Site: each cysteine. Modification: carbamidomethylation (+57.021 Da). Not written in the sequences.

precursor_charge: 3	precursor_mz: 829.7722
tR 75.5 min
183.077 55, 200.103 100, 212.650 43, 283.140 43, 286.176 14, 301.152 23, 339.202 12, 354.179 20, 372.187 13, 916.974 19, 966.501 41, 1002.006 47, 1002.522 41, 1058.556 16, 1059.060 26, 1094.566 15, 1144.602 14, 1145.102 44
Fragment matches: b2-NH3 (183.08), b2 (200.10), b3-H2O (283.14), int(TAL) (286.18), b3 (301.15), b4-H2O (354.18), b4 (372.19), y16 2+ (916.97), y17 2+ (966.50), y18 2+ (1002.01), y19 2+ (1058.56), y19 2+ isotope (1059.06), y10-NH3 (1094.57), y21 2+ (1144.60)
Candidate peptides:
#1 AQTALAVTDTTFRDAHQSLLATR (0.90)
Monoisotopic mass: 2486.2877 Da | Mass error: +2.8 ppm | Matched intensity: 76% | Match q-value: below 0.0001 | Measured neutral mass: 2486.295 Da | Order taken from the database: A1-Q2, T8-R23

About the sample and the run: The sample was sourced from Microbacterium sp. The peptides result from digestion with trypsin. Instrument for these spectra: Q Exactive HF.